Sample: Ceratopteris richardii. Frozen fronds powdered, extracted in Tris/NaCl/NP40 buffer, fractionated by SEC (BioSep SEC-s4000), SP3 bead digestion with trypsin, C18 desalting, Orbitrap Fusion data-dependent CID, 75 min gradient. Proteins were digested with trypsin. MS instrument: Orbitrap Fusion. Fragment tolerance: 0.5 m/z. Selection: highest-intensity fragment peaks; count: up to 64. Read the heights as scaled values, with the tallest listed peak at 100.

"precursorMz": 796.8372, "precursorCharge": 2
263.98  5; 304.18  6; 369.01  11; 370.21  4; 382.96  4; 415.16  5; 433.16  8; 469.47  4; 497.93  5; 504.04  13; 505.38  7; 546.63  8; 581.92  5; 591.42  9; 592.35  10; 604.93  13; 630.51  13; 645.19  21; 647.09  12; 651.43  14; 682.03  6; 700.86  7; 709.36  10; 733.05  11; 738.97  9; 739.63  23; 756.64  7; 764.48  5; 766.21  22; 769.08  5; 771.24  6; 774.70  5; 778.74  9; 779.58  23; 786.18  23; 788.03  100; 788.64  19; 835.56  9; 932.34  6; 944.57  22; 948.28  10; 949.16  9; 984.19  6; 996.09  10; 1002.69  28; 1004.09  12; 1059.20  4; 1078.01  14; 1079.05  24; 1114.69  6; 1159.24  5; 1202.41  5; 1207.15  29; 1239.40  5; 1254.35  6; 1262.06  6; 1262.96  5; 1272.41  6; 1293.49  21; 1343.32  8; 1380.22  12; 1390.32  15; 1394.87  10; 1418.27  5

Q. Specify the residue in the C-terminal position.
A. R (arginine).

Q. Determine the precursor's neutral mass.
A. In daltons, 1591.660, from (m/z − 1.00728) × 2.

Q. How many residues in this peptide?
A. It has 14 residues.

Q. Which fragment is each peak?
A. y2 +ER = 304.18, y4 +SI = 504.04, y5 +S = 591.42, y8 +NNE = 948.28, y11 +SEE = 1293.49, y11++ = 647.09, y13++ +PS = 739.63, b6 = 645.19, b4-H2O = 369.01, b5-H2O = 497.93, b9-H2O = 984.19, b11-NH3 = 1159.24, b12-NH3 = 1272.41, p-H2O++ = 788.03

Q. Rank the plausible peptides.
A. DPSSEENNESSIER 99%

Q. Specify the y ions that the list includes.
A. y2, y4, y5, y8, y11 and y13.

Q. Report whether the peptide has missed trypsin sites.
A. No, none.

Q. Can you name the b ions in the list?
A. b6.